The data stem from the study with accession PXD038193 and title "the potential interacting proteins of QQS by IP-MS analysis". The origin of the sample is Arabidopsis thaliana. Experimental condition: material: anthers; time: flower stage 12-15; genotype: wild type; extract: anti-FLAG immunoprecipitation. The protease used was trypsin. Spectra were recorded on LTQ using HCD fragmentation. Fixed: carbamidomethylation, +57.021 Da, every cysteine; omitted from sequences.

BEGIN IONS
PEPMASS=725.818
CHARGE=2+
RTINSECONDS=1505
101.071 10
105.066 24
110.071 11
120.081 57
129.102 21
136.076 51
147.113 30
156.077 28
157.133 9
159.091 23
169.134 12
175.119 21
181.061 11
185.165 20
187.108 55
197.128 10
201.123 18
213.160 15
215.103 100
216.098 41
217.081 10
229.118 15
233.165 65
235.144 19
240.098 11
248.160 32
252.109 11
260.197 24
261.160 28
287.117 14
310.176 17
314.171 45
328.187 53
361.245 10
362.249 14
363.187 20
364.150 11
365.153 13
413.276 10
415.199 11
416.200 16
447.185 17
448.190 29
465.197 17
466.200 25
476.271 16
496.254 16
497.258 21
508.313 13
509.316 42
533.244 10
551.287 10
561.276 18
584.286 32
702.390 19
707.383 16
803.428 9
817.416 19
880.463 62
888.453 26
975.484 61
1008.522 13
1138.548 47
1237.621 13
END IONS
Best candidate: SQSSNDTFPTVMH [tentative, 40%] or something else [tentative, 60%]
Neutral mass: 1449.621 Da
Peak annotations: 101.071: immonium Q; 110.071: immonium H; 120.081: immonium F; 156.077: y_1; 216.098: b_2; 287.117: y_2; 584.286: y_5